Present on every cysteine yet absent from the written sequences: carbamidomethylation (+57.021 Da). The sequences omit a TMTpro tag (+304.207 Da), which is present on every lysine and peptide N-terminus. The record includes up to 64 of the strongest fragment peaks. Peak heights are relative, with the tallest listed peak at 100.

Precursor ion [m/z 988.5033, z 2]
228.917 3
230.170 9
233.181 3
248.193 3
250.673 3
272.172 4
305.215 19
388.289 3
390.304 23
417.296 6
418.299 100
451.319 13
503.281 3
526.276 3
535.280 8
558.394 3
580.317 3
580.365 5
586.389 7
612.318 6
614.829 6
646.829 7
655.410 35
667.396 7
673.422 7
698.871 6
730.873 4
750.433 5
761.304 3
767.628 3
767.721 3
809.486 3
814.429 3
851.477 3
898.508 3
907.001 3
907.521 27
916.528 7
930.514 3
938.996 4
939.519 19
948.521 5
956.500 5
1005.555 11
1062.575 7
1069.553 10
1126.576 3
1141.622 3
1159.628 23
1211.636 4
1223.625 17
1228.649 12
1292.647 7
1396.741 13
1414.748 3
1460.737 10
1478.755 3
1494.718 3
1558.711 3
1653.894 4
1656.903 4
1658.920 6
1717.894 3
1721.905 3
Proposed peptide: LPAS[Phospho]PGPGTM[Oxidation]SEK
Match probability: 0.99
Chemical formula: C70[13C]14H141N16[15N]4O29PS | Calculated monoisotopic mass: 1974.9983 Da | Error: -3.2 ppm | Intensity explained: 68% | Backbone bonds with an ion: 9 of 12 | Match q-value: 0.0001 | From protein: Ptms protein (Ptms, Q66JR8) | Location: 101-113 | Taxon: Mus musculus
Marked peaks: b1 = 418.299, b4-H3PO4 = 655.410, a1 = 390.304, y9-CH4SO = 1159.628, intact tag = 305.215, p-H3PO4++ = 939.519, y9 = 1223.625, y1 = 451.319, y7-CH4SO = 1005.555, y12-H3PO4 = 1460.737, y7 = 1069.553, y7++ = 535.280, y10-H3PO4++ = 646.829, b3 = 586.389, y10-H3PO4 = 1292.647, y8-CH4SO = 1062.575, y3 = 667.396, y9++ = 612.318, y2 = 580.365, y4-CH4SO = 750.433, y12-H3PO4++ = 730.873, b10-H3PO4 = 1211.636, y7-CH4SO++ = 503.281, y5-CH4SO = 851.477, y12 = 1558.711, y9-CH4SO++ = 580.317, b6-H3PO4 = 809.486, y7-H2O++ = 526.276, y12-CH4SO = 1494.718, a3 = 558.394, y4 = 814.429, y8 = 1126.576

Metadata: Sample species: Mus musculus. Recorded for this sample: material: whole brain; time: postnatal day 21; extract: phosphopeptide immunoaffinity enrichment. Peptides were produced with trypsin as the protease. Fragmentation was carried out by HCD, with Orbitrap Fusion as the instrument.